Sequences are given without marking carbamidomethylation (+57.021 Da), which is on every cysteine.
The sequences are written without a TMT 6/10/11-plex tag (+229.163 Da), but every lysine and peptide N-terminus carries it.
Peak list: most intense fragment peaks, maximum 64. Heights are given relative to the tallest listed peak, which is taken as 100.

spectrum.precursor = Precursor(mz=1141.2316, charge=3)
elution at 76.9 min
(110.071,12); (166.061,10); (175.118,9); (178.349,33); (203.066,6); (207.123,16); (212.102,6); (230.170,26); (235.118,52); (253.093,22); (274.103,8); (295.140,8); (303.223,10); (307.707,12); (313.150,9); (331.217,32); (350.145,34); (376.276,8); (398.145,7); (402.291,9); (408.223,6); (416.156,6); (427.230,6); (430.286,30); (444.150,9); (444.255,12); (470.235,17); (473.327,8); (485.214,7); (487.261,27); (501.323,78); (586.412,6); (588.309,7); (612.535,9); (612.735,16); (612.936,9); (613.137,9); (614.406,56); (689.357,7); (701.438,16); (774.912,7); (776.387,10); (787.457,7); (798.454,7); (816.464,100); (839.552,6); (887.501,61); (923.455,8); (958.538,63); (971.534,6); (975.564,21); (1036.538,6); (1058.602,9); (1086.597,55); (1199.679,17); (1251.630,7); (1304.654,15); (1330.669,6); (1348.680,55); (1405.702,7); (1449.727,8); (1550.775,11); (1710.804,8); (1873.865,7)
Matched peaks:
* 175.118 = y1
* 487.261 = y5
* 588.309 = y6
* 689.357 = y7
* 776.387 = y8
* 923.455 = y9
* 1036.538 = y10
* 1251.630 = y13
* 1348.680 = y14
* 1449.727 = y15
* 1550.775 = y16
* 1710.804 = y17
* 1873.865 = y18
* 331.217 = b1
* 430.286 = b2
* 501.323 = b3
* 614.406 = b4
* 701.438 = b5
* 816.464 = b6
* 887.501 = b7
* 958.538 = b8
* 1086.597 = b9
* 1199.679 = b10
* 774.912 = b13++
* 470.235 = y5-NH3
* 1330.669 = y14-H2O
* 798.454 = b6-H2O
* 303.223 = a1
* 402.291 = a2
* 473.327 = a3
* 586.412 = a4
* 1058.602 = a9
* 203.066 = int SD
* 207.123 = int PH-CO
* 212.102 = int PGG
* 235.118 = int PH
* 253.093 = int HD
* 274.103 = int SDA
* 313.150 = int TPGG
* 350.145 = int PHD
* 416.156 = int HDY
* 110.071 = immonium H
* 230.170 = intact tag
Proposed peptides:
1. TVAISDAAQLPHDYCTTPGGTLFSTTPGGTR	firm, 99%
Modified residues: only the fixed ones
Error: -2.7 ppm
Matched intensity: 81%
Backbone bonds with an ion: 23 of 30
Protein's organism: Homo sapiens
Measured neutral mass: 3420.673 Da
Residues the ladder does not order: P11-D13, G19-T21, P27-T30

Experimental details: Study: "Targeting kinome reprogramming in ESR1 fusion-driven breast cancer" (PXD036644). The study's record names Homo sapiens and Mus musculus. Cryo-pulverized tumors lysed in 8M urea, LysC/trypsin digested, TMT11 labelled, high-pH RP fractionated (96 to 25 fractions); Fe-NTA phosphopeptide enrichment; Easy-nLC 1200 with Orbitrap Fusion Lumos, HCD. Digestion was done with trypsin. Ions fragmented via HCD.